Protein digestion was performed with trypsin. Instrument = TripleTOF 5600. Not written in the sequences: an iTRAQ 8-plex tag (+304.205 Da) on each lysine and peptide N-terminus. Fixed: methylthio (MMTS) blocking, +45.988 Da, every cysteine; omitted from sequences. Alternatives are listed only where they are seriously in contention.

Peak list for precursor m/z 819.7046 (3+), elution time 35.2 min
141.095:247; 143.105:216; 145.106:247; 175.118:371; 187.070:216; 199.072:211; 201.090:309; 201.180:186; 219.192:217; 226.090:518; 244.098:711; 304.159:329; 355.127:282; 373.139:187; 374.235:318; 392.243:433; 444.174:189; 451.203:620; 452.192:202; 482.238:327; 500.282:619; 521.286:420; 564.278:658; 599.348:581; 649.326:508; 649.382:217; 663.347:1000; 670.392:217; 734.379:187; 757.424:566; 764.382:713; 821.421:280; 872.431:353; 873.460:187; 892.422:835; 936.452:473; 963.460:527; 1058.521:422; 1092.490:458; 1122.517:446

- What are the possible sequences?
  SEQDQAENEGEDSAVLM(ox)ER, 99%

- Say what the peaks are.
  y1 175.12, internal EG 187.07, y2 304.16, b1 392.24, internal DQAE 444.17, y3 451.20, y4-CH4SO 500.28, b2 521.29, y4 564.28, y5-CH4SO 599.35, y5 663.35, y6 734.38, b4 764.38, y7 821.42, b5 892.42, y8 936.45, b6 963.46, b7 1092.49, y10 1122.52

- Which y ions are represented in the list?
  y1, y2, y3, y4, y5, y6, y7, y8 and y10.